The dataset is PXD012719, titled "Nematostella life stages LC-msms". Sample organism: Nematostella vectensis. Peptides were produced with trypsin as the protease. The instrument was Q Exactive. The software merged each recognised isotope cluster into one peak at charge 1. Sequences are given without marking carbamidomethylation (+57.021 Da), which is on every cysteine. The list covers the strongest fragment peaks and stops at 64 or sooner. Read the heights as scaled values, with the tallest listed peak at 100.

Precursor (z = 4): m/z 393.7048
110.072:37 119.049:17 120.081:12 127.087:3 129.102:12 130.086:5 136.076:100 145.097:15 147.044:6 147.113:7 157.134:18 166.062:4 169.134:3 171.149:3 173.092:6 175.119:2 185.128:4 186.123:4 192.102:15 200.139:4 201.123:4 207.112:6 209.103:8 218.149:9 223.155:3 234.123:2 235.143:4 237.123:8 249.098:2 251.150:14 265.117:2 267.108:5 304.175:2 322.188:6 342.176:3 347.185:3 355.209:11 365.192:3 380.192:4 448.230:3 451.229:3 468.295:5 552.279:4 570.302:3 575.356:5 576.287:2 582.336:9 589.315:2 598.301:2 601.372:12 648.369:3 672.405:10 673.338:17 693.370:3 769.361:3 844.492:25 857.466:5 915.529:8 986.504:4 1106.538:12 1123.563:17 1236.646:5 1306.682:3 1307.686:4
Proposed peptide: YTALHEFQNLHAK
Estimated probability: 99%
Mods: none
Chemical formula: C72H106N20O20
Monoisotopic mass: 1570.7892 Da
Mass error: +0.6 ppm
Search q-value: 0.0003
Protein: Glycogen [starch] synthase (NEMVEDRAFT_v1g164483, A7RZD4)
Position in protein: 277-289
Protein's organism: Nematostella vectensis
Residues the ladder does not order: Y1-T2, F7-Q8
What each peak is: {"147.113": "y1 +K", "218.149": "y2 +A", "355.209": "y3 +H", "468.295": "y4 +L", "582.336": "y5 +N", "857.466": "y7 +FQ", "986.504": "y8 +E", "1123.563": "y9 +H", "1236.646": "y10 +L", "1307.686": "y11 +A", "265.117": "b2 +YT", "129.102": "y1-H2O", "130.086": "y1-NH3", "200.139": "y2-H2O", "201.123": "y2-NH3", "693.370": "y6-NH3", "347.185": "y6-NH3²⁺", "1106.538": "y9-NH3", "237.123": "a2", "145.097": "internal-TA-CO", "157.134": "internal-AL-CO", "173.092": "internal-TA", "185.128": "internal-AL", "209.103": "internal-HA", "223.155": "internal-LH-CO", "249.098": "internal-HE-H2O", "251.150": "internal-LH", "267.108": "internal-HE", "322.188": "internal-ALH", "365.192": "internal-NLH", "380.192": "internal-LHE", "451.229": "internal-ALHE", "110.072": "imm(H)", "120.081": "imm(F)", "136.076": "imm(Y)"}